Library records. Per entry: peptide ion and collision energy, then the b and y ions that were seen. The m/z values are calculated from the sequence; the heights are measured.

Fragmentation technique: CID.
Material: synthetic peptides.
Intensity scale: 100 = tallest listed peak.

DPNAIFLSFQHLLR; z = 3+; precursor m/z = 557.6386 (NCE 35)
213.087 4 b2
288.203 1 y2
327.130 6 b3
398.167 30 b4
401.287 2 y3
407.240 9 y6++
450.756 26 y7++
507.298 19 y8++
511.251 17 b5
538.346 8 y4
580.832 100 y9++
637.374 74 y10++
658.320 3 b6
666.405 2 y5
672.893 38 y11++
729.914 42 y12++
771.404 4 b7
778.441 1 y13++
813.473 2 y6
858.436 3 b8
900.505 3 y7
1013.589 2 y8

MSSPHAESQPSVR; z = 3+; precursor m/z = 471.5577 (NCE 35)
219.080 5 b2
229.640 6 y4++
361.219 2 y3
370.655 2 b7++
414.171 3 b8++
437.225 2 y8++
458.272 31 y4
505.754 11 y9++
540.224 1 b5
554.281 9 y10++
586.331 1 y5
597.797 22 y11++
641.313 100 y12++
673.363 2 y6
955.394 2 b9

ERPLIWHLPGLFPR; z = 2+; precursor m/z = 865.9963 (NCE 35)
272.172 2 y2
286.151 9 b2
419.240 2 y3
466.759 2 b7++
496.288 2 b4
523.301 2 b8++
532.324 2 y4
589.346 2 y5
600.338 3 b10++
609.372 5 b5
656.880 6 b11++
674.898 2 y11++
686.398 23 y6
723.424 8 y12++
730.414 6 b12++
778.940 4 b13++
795.451 5 b6
799.482 11 y7
801.475 100 y13++
932.510 5 b7
936.541 13 y8
1045.594 16 b8
1122.621 18 y9
1199.668 1 b10
1235.705 4 y10
1312.752 4 b11
1445.842 43 y12
1459.821 5 b12
1556.874 2 b13